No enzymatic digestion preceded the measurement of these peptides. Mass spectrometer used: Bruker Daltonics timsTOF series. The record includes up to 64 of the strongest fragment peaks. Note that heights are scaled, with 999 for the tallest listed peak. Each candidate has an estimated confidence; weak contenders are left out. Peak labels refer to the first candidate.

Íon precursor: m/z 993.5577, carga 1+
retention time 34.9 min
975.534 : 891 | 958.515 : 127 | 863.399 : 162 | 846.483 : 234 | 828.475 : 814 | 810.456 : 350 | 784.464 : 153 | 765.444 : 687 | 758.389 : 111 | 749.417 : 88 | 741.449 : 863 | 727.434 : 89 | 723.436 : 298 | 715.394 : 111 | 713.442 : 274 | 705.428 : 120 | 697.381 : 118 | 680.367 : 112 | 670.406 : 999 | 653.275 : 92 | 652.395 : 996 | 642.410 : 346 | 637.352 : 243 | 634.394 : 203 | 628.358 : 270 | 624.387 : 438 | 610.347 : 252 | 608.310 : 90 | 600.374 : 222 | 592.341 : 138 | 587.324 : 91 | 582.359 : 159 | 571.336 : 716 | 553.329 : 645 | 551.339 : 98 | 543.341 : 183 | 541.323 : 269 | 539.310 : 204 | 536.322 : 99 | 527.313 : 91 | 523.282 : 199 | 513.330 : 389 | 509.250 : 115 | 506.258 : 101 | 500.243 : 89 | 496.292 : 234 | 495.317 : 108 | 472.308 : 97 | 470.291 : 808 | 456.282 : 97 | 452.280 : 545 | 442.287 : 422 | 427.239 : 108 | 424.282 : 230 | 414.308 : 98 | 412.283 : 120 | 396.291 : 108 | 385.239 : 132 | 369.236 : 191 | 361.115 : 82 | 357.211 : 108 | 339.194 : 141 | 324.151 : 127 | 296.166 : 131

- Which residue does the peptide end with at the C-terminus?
  Phenylalanine, F.

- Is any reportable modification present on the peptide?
  Modifications to report: none.

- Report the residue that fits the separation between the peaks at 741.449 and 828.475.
  The distance between the peaks is 87.026, which fits the residue mass of serine (S), 87.032.

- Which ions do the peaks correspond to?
  m/z 324.151: y3
m/z 357.211: b3
m/z 385.239: internal LTVA
m/z 452.280: b4-H2O
m/z 470.291: b4
m/z 506.258: y5-H2O
m/z 543.341: a5
m/z 553.329: b5-H2O
m/z 571.336: b5
m/z 637.352: y6
m/z 642.410: a6
m/z 652.395: b6-H2O
m/z 670.406: b6
m/z 713.442: a7
m/z 723.436: b7-H2O
m/z 741.449: b7
m/z 765.444: y7
m/z 810.456: b8-H2O
m/z 828.475: b8
m/z 846.483: y8-H2O
m/z 975.534: parent-H2O

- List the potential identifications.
  EVKLTVASF
Reliability: 0.99

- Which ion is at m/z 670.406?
  Assignment for m/z 670.406: b6, i.e. the first 6 residues (EVKLTV), charge 1+.

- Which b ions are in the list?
  b3, b4, b5, b6, b7 and b8.